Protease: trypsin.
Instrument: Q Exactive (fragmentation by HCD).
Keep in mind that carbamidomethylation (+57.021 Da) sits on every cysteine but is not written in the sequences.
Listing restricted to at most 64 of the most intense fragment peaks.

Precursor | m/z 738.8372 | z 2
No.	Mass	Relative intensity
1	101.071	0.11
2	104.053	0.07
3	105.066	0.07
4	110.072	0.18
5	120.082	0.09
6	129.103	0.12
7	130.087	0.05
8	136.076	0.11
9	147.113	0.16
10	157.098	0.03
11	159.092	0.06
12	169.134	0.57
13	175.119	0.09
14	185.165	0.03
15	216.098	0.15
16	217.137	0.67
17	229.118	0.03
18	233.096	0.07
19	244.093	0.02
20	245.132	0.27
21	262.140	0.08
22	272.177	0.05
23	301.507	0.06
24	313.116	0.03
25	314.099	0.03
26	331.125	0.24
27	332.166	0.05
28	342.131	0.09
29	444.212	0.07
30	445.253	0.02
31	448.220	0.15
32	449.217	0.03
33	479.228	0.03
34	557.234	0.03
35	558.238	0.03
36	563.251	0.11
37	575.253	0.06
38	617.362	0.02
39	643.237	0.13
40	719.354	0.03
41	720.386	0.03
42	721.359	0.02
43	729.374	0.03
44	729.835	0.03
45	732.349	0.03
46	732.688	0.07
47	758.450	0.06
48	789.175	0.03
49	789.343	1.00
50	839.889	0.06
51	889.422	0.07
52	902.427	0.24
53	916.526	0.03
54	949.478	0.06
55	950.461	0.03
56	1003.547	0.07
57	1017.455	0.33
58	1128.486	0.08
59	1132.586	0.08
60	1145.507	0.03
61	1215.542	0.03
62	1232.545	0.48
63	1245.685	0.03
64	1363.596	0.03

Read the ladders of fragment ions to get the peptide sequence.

A precursor at m/z 738.8372 with charge 2+ means a neutral mass of 1475.660 Da.

y-ion series, C-terminus onward, starting at 19.018 (water plus a proton):
y1 147.113: +128.095 = K
y2 262.140: +115.027 = D
y3 448.220: +186.080 = W
y4 563.251: +115.031 = D
y6 789.343: +226.092 = perhaps E + P (order unknown)
y7 902.427: +113.084 = L/I
y8 1017.455: +115.028 = D
y9 1145.507: +128.052 = Q
y10 1232.545: +87.038 = S
y11 1363.596: +131.051 = M
What is left from the last y ion to MH+: 113.07 = L/I

b ladder from the N-terminus, baseline proton = 1.007:
b2 245.132: +244.125 = perhaps F + P, or L/I + M (order unknown)
b3 332.166: +87.034 = S
b5 575.253: +243.087 = perhaps D + Q, or E + N, or G + W (order unknown)
b? 1215.542: +640.289 = a gap (residues unknown)
Last b ion to whole peptide (MH+, less water): 243.11 = perhaps D + K, or G + W, or R + S (order unknown)

Combined: LMSQDL[226.092]DWDK. These steps give only the mass of each gap. Read L as L or I.

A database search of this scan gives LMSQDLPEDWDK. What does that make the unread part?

226.092 = PE (calculated 226.095)
Its calculated mass is 1475.660 Da, and the precursor gives 1475.660.

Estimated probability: 0.85
Close rivals: LMSQDIPEDWDK - 0.10
Peak annotations (first sequence):
* 789.34 = y6
* 217.14 = a2
* 1232.55 = y10
* 1017.46 = y8
* 245.13 = b2
* 331.13 = internal SQD
* 902.43 = y7
* 147.11 = y1
* 448.22 = y3
* 216.10 = internal SQ
* 643.24 = internal PEDWD
* 129.10 = y1-H2O
* 101.07 = immonium Q
* 563.25 = y4
* 342.13 = internal PED
* 262.14 = y2
* 1128.49 = y9-NH3
* 104.05 = immonium M
* 444.21 = internal SQDL
* 159.09 = immonium W
* 575.25 = b5
* 130.09 = y1-NH3
* 332.17 = b3
* 313.12 = internal SQD-H2O
* 729.84 = precursor-H2O++
* 1145.51 = y9
* 229.12 = internal DL
* 1363.60 = y11
* 1215.54 = b10
* 557.23 = b5-H2O
* 244.09 = internal QD